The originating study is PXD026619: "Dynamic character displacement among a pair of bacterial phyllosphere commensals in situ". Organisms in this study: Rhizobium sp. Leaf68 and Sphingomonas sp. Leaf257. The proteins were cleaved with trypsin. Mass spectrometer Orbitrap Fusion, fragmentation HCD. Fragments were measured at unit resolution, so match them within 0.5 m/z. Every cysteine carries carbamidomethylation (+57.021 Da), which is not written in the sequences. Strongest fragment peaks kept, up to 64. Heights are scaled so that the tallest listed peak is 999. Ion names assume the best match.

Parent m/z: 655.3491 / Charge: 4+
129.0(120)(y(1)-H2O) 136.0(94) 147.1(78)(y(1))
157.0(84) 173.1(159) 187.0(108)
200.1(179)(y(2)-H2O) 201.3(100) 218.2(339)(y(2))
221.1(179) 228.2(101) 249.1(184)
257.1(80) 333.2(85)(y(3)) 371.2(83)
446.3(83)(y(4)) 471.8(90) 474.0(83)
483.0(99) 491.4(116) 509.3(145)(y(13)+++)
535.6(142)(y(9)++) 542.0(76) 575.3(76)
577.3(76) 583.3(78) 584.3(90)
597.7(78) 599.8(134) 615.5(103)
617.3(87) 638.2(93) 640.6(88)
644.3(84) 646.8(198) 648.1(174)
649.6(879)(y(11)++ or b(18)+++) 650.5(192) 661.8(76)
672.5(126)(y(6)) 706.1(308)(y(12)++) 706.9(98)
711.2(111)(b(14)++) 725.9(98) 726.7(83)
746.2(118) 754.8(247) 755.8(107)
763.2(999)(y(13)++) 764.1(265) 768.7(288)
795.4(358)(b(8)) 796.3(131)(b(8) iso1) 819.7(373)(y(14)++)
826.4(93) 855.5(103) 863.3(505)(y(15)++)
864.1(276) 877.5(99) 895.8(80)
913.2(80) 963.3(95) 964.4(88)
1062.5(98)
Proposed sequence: LGSM[+15.9949]TSSDVSLNIVEIRKPEIDAK
Certainty: very strong, 99%
Modifications: oxidation on M4; Matched intensity: 47%; Bonds covered: 12 of 23; Source protein: 30S ribosomal protein S3 (rpsC, A0ABU5LVW4); Location: 91-114; Measured neutral mass: 2617.367 Da; Order not shown by the fragments: L1-D8, I13-V14, I16-K18, P19-E20